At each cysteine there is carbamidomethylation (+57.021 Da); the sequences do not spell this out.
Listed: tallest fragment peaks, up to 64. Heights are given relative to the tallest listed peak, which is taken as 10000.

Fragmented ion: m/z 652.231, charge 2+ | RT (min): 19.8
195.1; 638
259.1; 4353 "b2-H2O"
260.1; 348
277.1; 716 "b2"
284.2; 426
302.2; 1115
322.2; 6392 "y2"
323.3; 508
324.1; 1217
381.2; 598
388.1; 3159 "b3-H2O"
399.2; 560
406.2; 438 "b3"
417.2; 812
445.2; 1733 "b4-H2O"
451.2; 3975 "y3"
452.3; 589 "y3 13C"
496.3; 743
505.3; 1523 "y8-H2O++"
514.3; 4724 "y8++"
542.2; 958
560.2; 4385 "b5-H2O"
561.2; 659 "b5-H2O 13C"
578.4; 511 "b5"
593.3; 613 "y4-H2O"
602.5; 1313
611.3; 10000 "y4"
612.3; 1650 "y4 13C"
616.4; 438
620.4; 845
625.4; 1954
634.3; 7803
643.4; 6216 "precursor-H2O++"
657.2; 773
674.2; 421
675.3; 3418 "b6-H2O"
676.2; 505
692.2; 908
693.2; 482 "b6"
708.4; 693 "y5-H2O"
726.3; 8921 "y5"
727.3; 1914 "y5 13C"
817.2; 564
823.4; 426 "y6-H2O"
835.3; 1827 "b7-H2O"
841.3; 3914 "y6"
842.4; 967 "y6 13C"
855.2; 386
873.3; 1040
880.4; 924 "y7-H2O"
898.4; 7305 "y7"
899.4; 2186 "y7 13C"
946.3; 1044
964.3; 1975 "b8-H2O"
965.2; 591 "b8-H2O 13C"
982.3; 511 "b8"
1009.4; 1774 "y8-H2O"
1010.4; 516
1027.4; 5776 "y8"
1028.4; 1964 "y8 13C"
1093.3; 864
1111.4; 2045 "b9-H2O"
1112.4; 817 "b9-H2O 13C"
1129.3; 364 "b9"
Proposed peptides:
* EM[Oxidation]EGDDCEFR (99%)
PTMs: oxidation on M2 | Elemental formula: C50H74N14O23S2 | Calculated mass: 1302.4493 Da | Share of listed intensity explained: 79% | Bonds covered: 8 of 9 | Observed mass: 1302.447 Da | Order taken from the database: E1-M2

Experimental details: Recorded for this sample: run type: standard; material: synthetic tryptic peptide pool. Mass spectrometer Orbitrap Fusion ETD, fragmentation CID. The fragment scans are low resolution (about ±0.5 m/z). Sample: chemically synthesised peptides.